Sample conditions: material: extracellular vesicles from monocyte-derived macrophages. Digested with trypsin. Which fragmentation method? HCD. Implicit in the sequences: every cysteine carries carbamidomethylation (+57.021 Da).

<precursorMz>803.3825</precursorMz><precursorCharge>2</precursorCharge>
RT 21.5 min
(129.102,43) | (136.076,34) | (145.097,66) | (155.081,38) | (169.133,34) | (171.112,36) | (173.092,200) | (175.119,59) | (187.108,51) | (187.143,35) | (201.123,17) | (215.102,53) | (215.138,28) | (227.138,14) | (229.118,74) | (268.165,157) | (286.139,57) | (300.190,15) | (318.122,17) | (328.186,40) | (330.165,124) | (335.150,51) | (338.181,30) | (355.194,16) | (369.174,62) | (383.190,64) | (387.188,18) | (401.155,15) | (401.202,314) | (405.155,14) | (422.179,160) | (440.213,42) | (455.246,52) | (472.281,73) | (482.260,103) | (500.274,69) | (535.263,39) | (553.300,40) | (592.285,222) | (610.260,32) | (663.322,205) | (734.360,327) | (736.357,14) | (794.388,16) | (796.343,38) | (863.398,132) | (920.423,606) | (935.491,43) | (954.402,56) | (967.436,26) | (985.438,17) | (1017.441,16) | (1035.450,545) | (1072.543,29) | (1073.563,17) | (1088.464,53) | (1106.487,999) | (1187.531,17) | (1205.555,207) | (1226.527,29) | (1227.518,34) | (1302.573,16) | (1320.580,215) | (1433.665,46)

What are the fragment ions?
145.097 = a2, 155.081 = b2-H2O, 171.112 = int. VA, 173.092 = b2, 175.119 = y1, 187.108 = int. DV-CO, 187.143 = int. TL-CO, 201.123 = int. LS, 215.102 = int. DV, 215.138 = int. TL, 229.118 = int. LD, 268.165 = b3-H2O, 286.139 = int. DVA, 318.122 = y2-NH3, 328.186 = int. LDV, 330.165 = int. TLD, 335.150 = y2, 383.190 = b4-H2O, 401.202 = b4, 405.155 = y3-NH3, 422.179 = y3, 482.260 = b5-H2O, 500.274 = b5, 535.263 = y4, 553.300 = b6-H2O, 592.285 = y5, 663.322 = y6, 734.360 = y7, 863.398 = y8, 920.423 = y9, 1017.441 = y10-H2O, 1035.450 = y10, 1106.487 = y11, 1205.555 = y12, 1302.573 = y13-H2O, 1320.580 = y13, 1433.665 = y14

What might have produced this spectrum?
ATLDVADGEAAGLSCR (99%)

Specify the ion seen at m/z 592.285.
That peak, m/z 592.285, is y5: the last 5 residues (GLSCR), charge 1+.

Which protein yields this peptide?
T-cell surface glycoprotein CD1b (CD1B, P29016), residues 265 to 280.

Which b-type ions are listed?
b2, b4 and b5.

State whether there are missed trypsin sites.
No.